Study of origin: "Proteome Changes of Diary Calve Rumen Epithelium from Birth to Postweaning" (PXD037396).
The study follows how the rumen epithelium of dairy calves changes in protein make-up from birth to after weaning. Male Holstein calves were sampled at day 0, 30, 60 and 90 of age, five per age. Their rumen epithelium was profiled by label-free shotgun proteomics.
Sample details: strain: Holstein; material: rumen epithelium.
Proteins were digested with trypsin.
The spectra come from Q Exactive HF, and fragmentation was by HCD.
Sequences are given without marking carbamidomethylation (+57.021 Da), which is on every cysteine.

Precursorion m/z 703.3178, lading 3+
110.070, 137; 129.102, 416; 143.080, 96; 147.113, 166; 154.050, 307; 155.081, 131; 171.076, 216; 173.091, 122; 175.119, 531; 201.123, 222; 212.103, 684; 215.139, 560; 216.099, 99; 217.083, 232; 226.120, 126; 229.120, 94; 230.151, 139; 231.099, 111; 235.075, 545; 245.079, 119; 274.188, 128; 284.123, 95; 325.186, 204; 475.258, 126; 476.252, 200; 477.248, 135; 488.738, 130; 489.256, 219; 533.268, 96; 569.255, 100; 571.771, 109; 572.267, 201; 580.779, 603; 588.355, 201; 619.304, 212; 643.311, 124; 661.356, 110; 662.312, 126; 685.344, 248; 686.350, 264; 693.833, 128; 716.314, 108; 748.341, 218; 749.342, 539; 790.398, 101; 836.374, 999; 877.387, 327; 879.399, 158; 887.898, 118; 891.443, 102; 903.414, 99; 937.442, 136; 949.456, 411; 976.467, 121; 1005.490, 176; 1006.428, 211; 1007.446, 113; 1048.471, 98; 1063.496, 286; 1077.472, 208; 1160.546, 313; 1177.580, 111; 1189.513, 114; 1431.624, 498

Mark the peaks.
235.08 b2
175.12 y1
1431.62 y12
877.39 y7
748.34 y6
171.08 b2-CH4SO
619.30 y5
1006.43 y8
1077.47 y9
879.40 y15-NH3^2
937.44 y16^2
274.19 y2
887.90 y15^2
716.31 y12^2
903.41 b8

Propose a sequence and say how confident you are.
SM(ox)VNTKPEQAEEESEEVR 99%

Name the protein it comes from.
Hsp90 co-chaperone Cdc37 (CDC37, Q5EAC6), residues 129 to 146.

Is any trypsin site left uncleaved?
Zero.

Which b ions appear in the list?
b2 and b8.